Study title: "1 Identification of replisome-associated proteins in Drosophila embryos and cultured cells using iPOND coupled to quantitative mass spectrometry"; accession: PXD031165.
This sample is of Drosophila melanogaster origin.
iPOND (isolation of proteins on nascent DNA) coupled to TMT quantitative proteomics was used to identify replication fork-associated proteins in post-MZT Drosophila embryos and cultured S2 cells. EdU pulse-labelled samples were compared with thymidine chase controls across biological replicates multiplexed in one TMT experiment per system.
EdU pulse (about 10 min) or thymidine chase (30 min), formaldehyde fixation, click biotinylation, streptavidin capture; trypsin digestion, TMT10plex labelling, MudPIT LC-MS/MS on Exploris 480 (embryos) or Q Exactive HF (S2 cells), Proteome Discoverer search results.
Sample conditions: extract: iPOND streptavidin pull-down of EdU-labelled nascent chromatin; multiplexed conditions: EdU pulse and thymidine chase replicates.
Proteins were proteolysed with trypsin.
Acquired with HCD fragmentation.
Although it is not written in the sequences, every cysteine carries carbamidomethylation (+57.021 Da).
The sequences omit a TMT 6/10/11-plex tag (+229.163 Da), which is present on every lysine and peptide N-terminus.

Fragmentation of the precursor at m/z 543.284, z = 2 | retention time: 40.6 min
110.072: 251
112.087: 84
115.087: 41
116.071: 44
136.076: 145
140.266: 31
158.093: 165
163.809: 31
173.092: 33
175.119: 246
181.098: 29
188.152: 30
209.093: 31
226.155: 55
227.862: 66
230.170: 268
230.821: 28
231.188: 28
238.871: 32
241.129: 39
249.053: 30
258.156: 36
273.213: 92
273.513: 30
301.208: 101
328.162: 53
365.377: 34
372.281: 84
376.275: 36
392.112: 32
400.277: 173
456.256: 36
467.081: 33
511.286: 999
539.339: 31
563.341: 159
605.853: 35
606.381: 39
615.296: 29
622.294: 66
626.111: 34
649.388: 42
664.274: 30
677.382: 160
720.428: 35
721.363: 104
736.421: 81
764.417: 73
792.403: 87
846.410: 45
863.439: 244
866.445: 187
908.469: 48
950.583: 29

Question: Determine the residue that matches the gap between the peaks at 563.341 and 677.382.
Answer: The spacing of 114.041 matches asparagine (N), whose residue mass is 114.043.

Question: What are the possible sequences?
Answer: AVYNSM(ox)R (very strong)

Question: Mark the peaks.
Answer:
  112.09 imm(R-NH3)
  136.08 imm(Y)
  158.09 y1-NH3+
  175.12 y1+
  230.17 whole tag
  258.16 y2-CH4SO+
  273.21 a1+
  301.21 b1+
  372.28 a2+
  400.28 b2+
  511.29 precursor-CH4SO++
  563.34 b3+
  622.29 y5-CH4SO+
  649.39 a4+
  677.38 b4+
  721.36 y6-CH4SO+
  736.42 a5+
  764.42 b5+